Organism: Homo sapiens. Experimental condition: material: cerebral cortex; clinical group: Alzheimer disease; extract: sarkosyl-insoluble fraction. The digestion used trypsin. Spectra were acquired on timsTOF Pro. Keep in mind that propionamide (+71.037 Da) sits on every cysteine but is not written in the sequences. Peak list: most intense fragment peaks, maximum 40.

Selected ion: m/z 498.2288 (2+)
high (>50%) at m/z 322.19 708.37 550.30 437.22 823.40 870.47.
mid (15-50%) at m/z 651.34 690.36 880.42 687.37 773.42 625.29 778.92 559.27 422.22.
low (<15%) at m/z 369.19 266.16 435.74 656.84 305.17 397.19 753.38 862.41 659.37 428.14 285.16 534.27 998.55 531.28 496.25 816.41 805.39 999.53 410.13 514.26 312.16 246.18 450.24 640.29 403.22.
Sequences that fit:
1. DGDGRISFE (probable, 90%)
2. DGDGIRSFE (outside chance, 5%)
Modified residues: none
Calculated monoisotopic mass: 994.4356 Da
Error: +7.5 ppm
Explained intensity: 30%
Bonds covered: 4 of 8
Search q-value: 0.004
From protein: Calcineurin subunit B type 1 (PPP3R1, P63098)
Location: 143-151
Organism: Homo sapiens
Observed mass: 994.443 Da
Cleavage: one end was not made by the enzyme
Residues whose order the peaks leave open: R5-E9
Fragment matches under the best match:
ion	m/z
y5	651.34
y6	708.37
y7	823.40
y8	880.42
y6-H2O	690.36
y7-H2O	805.39
y8-H2O	862.41